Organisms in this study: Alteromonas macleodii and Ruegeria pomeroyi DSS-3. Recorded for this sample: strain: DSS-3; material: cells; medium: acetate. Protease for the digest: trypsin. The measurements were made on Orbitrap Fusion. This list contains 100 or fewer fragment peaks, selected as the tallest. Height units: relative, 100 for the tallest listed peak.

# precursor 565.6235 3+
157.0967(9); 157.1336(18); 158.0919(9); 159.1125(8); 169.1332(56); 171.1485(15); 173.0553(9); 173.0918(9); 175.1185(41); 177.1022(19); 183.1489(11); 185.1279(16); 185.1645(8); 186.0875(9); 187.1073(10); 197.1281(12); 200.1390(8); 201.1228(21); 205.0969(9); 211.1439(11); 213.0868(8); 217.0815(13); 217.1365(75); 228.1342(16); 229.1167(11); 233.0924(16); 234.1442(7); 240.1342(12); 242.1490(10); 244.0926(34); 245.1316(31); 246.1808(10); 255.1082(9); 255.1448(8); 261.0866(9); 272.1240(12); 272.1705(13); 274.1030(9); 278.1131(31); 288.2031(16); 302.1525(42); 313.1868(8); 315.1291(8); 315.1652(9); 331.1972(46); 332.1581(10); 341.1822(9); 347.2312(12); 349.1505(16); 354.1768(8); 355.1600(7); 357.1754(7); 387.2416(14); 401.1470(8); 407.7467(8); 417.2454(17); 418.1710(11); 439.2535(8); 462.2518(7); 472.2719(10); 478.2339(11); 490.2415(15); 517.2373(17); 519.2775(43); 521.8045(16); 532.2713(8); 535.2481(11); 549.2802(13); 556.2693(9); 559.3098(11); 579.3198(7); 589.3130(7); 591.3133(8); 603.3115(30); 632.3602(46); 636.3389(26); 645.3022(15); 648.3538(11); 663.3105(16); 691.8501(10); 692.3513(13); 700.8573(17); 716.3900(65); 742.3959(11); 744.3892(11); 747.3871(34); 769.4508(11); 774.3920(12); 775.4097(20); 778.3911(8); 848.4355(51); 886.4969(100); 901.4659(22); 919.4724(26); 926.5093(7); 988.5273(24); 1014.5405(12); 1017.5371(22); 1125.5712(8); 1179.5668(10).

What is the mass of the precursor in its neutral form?
It comes to 1693.849 Da, via (m/z − 1.00728) × 3.

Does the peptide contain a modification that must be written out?
No modification to report.

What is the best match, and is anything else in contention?
YNASVQLATDIGDTVK
Estimated probability: 0.99
Other candidates: none close

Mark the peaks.
m/z 246.1808: y2
m/z 261.0866: b2-NH3
m/z 274.1030: int GDT
m/z 278.1131: b2
m/z 315.1652: int SVQ
m/z 347.2312: y3
m/z 349.1505: b3
m/z 418.1710: b4-H2O
m/z 462.2518: y4
m/z 517.2373: b5-H2O
m/z 519.2775: y5
m/z 535.2481: b5
m/z 632.3602: y6
m/z 645.3022: b6-H2O
m/z 663.3105: b6
m/z 747.3871: y7
m/z 848.4355: y8
m/z 901.4659: y9-H2O
m/z 919.4724: y9
m/z 1014.5405: y10-H2O
Probably co-isolated: LAGADQIVGVDLNPDKVAMATR (4+, m/z 564.30): y1 175.1185, b2 185.1279, b3 242.1490, b4 313.1868, y5 549.2802, b6 556.2693, y6 648.3538, y9 988.5273